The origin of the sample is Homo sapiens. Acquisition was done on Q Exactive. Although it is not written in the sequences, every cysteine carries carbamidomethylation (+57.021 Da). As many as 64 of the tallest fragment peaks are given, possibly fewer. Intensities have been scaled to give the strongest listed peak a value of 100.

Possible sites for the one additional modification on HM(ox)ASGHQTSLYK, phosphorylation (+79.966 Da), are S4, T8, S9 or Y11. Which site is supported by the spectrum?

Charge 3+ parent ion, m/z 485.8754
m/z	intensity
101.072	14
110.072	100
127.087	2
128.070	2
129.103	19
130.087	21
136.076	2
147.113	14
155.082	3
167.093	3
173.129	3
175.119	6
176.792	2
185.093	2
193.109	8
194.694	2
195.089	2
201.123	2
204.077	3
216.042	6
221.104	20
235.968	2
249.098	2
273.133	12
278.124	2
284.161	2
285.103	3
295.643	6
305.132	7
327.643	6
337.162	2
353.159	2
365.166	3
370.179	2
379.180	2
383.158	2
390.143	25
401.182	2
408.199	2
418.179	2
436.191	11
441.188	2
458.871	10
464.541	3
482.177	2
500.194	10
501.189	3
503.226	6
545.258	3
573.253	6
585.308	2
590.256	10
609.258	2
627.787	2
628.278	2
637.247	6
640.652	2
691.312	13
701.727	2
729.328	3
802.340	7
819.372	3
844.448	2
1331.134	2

The position is Y11, as in HM(ox)ASGHQTSLY(ph)K. Placement on Y11 fits y2 at 390.143 and y3 at 503.226; placement on S9 does not. Modification at Y11 explains y2 at 390.143, y3 at 503.226 and y4 at 590.256; modification at T8 does not. y2 at 390.143, y4 at 590.256 and y5 at 691.312 will fit Y11 but will not fit S4.

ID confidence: 0.99
Ion assignments:
110.072 → H immonium
390.143 → y2
130.087 → y1-NH3
221.104 → b2-CH4SO
129.103 → y1-H2O
147.113 → y1
101.072 → Q immonium
691.312 → y5
436.191 → b5-CH4SO
590.256 → y4
500.194 → b5
802.340 → y6-NH3
503.226 → y3
637.247 → b6
573.253 → b6-CH4SO
216.042 → Y(ph) immonium
464.541 → precursor-CH4SO³⁺
285.103 → b2
167.093 → GH-CO internal
819.372 → y6
173.129 → SL-CO internal
501.189 → b5 isotope
482.177 → b5-H2O
609.258 → a6
383.158 → b7²⁺
136.076 → Y immonium
195.089 → GH internal
353.159 → ASGH internal
401.182 → y6-H2O²⁺
201.123 → SL internal